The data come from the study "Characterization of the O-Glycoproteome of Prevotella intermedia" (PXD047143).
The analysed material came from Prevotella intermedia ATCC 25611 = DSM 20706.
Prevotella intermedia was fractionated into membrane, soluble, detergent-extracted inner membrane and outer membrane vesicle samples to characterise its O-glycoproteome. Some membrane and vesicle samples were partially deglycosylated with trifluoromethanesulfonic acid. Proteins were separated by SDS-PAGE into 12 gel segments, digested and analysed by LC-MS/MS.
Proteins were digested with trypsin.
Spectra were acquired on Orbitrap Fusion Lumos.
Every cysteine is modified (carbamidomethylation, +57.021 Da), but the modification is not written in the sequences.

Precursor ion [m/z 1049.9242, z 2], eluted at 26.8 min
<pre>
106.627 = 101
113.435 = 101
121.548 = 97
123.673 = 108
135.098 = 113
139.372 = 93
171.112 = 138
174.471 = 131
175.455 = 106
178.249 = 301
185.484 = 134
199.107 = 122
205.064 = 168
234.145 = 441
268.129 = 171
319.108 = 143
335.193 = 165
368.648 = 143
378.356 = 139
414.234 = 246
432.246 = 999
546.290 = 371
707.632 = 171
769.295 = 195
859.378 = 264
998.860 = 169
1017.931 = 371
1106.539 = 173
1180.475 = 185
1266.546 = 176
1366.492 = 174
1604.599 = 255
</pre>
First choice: GM(+15.99)NPDTHCWQM(+15.99)YNPTSK, 90%
Chemical formula: C87H127N25O30S3; Calculated monoisotopic mass: 2097.8343 Da; Mass error: -0.2 ppm; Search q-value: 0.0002; Observed mass: 2097.834 Da
Explained peaks:
- y4, 432.246
- y2, 234.145
- p-64^2+, 1017.931
- y5, 546.290
- y4-18, 414.234
- b7, 769.295
- b2, 205.064
- y3, 335.193
- b3, 319.108
- internal PT-28, 171.112
- internal PT, 199.107